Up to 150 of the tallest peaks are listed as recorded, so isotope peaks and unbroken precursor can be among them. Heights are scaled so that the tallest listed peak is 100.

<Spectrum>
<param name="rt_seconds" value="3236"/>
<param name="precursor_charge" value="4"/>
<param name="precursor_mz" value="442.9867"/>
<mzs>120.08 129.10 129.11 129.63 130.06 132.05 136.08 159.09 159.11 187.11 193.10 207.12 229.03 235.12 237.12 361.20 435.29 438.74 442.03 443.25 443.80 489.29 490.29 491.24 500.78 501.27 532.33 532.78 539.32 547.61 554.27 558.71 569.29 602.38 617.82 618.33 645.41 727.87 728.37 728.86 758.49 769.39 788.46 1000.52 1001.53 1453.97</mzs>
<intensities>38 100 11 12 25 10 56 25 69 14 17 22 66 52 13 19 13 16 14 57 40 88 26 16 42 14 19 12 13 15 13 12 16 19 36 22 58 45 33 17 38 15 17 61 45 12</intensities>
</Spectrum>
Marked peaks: y3 +WRK at 489.29 | y4 +I at 602.38 | y5 +W at 788.46 | y7 +PD at 1000.52 | y7(2+) at 500.78 | y8(2+) +H at 569.29 | y9(2+) +P at 617.82 | y11(2+) +GY at 727.87 | y13(3+) +SV at 547.61 | b7 at 769.39 | b9(2+) +PD at 491.24 | y1-18 at 129.10 | Imm-R at 129.11 | Imm-Y at 136.08 | Imm-W at 159.09 | y9(2+)+i at 618.33 | y7+i at 1001.53
Putative peptide: KSVGYPHPDWIWRK (0.99)
Modified residues: none
Precursor error: -1.8 ppm
Intensity explained: 45%
Bond coverage: 8 of 13
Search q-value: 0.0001
Protein: Neuroplastin (NPTN, Q9Y639)
Residues: 260-273
Species: Homo sapiens
Residues the ladder does not order: S2-V3, G4-Y5, P8-D9, W12-K14

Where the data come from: organism=Homo sapiens. Experimental condition: material: frontal cortex; clinical group: Alzheimer's disease. Protease for the digest: Lys-N. Tandem mass spectra were obtained on Orbitrap Eclipse by means of HCD fragmentation.